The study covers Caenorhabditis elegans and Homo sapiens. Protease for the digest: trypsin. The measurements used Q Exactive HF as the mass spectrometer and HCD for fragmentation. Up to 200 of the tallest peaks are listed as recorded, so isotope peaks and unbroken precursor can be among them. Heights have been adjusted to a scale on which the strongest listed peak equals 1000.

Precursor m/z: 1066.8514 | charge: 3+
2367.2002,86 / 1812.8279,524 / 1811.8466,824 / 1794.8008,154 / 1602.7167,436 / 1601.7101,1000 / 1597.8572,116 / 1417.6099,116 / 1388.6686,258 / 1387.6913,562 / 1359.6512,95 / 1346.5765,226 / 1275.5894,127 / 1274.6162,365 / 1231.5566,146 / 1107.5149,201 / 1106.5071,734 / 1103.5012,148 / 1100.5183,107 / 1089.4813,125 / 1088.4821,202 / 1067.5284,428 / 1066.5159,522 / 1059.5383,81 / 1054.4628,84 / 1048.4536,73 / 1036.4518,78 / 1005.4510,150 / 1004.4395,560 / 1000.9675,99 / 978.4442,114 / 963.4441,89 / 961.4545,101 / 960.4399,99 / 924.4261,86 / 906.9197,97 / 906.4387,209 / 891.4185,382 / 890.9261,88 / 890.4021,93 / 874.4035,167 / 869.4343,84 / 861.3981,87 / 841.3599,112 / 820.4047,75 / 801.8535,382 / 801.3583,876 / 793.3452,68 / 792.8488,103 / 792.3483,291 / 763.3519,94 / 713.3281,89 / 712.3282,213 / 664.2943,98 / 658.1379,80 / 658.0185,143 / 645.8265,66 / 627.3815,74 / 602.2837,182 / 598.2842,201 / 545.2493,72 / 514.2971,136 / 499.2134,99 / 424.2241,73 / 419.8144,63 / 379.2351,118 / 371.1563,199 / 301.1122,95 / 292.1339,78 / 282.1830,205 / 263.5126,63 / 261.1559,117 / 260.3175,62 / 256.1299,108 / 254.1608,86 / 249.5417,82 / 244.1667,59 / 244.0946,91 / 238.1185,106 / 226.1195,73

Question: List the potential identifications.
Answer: KEENYQVSQPAIPLPSADQVYESSNYNK
P(correct): 0.99

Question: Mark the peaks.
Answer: 226.1195 = int. QP, 238.1185 = int. PSA-H2O, 244.0946 = int. EN, 256.1299 = int. PSA, 261.1559 = y2, 282.1830 = int. PAI, 371.1563 = int. PSAD, 379.2351 = int. PAIP, 424.2241 = y3, 499.2134 = int. PSADQ, 545.2493 = b9-NH3^2+, 598.2842 = int. PSADQV, 602.2837 = b10^2+, 664.2943 = b5, 712.3282 = y6, 713.3281 = y6 isotope, 792.3483 = b6, 793.3452 = b6 isotope, 801.3583 = y14^2+, 801.8535 = y14^2+ isotope, 841.3599 = y7, 874.4035 = b7-NH3, 891.4185 = b7, 906.4387 = y16^2+, 960.4399 = b8-H2O, 978.4442 = b8, 1004.4395 = y8, 1005.4510 = y8 isotope, 1088.4821 = b9-H2O, 1089.4813 = b9-H2O isotope, 1103.5012 = y9, 1106.5071 = b9, 1107.5149 = b9 isotope, 1231.5566 = y10, 1274.6162 = b11, 1346.5765 = y11, 1387.6913 = b12, 1417.6099 = y12, 1601.7101 = y14, 1602.7167 = y14 isotope, 1794.8008 = y16-NH3, 1811.8466 = y16